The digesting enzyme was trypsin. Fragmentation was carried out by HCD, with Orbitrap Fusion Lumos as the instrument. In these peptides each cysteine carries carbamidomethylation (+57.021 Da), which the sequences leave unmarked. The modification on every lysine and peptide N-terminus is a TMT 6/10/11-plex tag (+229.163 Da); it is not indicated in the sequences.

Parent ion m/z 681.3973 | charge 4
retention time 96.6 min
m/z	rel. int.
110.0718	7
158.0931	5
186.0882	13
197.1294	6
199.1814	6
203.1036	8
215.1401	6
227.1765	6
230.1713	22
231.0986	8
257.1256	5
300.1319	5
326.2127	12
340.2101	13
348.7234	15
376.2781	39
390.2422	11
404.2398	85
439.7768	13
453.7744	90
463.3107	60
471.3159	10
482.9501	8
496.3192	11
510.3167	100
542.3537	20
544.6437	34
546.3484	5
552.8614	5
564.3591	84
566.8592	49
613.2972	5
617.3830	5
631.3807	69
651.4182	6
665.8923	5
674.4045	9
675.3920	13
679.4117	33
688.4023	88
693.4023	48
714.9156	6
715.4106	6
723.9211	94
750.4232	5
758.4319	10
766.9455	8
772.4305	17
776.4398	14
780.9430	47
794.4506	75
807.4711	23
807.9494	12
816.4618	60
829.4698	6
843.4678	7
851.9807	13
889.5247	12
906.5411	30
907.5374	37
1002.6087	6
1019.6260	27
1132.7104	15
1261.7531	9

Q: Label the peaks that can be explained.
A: 376.2781 -> y1 +K | 463.3107 -> y2 +S | 564.3591 -> y3 +T | 693.4023 -> y4 +E | 794.4506 -> y5 +T | 907.5374 -> y6 +L | 471.3159 -> b2 +LQ | 542.3537 -> b3 +A | 679.4117 -> b4 +H | 340.2101 -> b4++ | 807.4711 -> b5 +Q | 404.2398 -> b5++ | 906.5411 -> b6 +V | 453.7744 -> b6++ | 1019.6260 -> b7 +L | 510.3167 -> b7++ | 1132.7104 -> b8 +L | 566.8592 -> b8++ | 1261.7531 -> b9 +E | 631.3807 -> b9++ | 688.4023 -> b10++ +N | 723.9211 -> b11++ +A | 780.9430 -> b12++ +N | 816.4618 -> b13++ +A | 851.9807 -> b14++ +A | 546.3484 -> y3-H2O | 675.3920 -> y4-H2O | 776.4398 -> y5-H2O | 1002.6087 -> b7-NH3 | 714.9156 -> b11-H2O++ | 715.4106 -> b11-NH3++ | 772.4305 -> b12-NH3++ | 807.9494 -> b13-NH3++ | 843.4678 -> b14-NH3++ | 651.4182 -> a4 | 158.0931 -> internal-NA-CO | 186.0882 -> internal-NA | 197.1294 -> internal-LT-H2O | 199.1814 -> internal-LL-CO | 203.1036 -> internal-TE-CO | 215.1401 -> internal-LT | 227.1765 -> internal-LL | 231.0986 -> internal-TE | 257.1256 -> internal-ANA | 300.1319 -> internal-NAN | 110.0718 -> imm(H) | 230.1713 -> tag ion

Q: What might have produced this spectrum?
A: LQAHQVLLENANAALLTETSK
Conf.: 0.99

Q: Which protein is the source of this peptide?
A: Ferredoxin (Dhaf_2795, B8FXA0), residues 95 to 115.

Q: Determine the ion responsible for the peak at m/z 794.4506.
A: m/z 794.4506 is assigned as y5, that is, the last 5 residues (TETSK), charge 1+.